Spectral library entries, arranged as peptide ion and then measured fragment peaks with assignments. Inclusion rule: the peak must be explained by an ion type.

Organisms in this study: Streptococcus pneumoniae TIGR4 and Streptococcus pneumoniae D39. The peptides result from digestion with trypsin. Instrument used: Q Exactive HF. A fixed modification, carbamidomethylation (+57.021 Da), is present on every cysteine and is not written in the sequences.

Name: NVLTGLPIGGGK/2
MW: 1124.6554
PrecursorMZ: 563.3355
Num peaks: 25
86.097 13 imm L/I
87.056 2 a1
129.102 1 y1-H2O
183.148 5 internal LP-CO
186.124 100 a2
204.134 2 y2
211.143 3 internal LP
214.118 38 b2
254.148 3 internal LTG-H2O
261.156 5 y3
268.166 6 internal GLP
272.161 3 internal LTG
309.189 2 b3-H2O
310.179 2 b3-NH3
318.177 23 y4
325.185 2 internal PIGG
327.202 10 b3
369.216 2 internal TGLP
382.209 1 internal PIGGG
431.262 2 y5
528.313 63 y6
641.396 4 y7
698.417 14 y8
799.470 13 y9
912.553 10 y10
Conf.: 0.99

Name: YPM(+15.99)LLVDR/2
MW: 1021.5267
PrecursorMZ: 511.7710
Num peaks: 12
86.097 38 imm L/I
136.076 60 imm Y
175.120 100 y1
233.131 24 a2
245.094 41 internal PM(+15.99)
261.122 14 b2
389.214 26 y3
398.240 41 y7-CH4SO^2+
430.236 68 y7^2+
502.300 59 y4
615.390 74 y5
698.415 28 y6-CH4SO
Conf.: 0.99

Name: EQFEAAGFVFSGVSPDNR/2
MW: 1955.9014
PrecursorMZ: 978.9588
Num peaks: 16
175.116 12 y1
240.099 27 b2-H2O
258.106 31 b2
272.135 16 y2-NH3
289.162 100 y2
348.152 22 internal FEA
387.163 26 b3-H2O
484.222 13 y4-NH3
501.236 21 y4
588.274 32 y5
744.348 17 y7
831.390 29 y8
1077.524 26 y10
1281.609 54 y12
1352.650 28 y13
1423.705 17 y14
Conf.: 0.99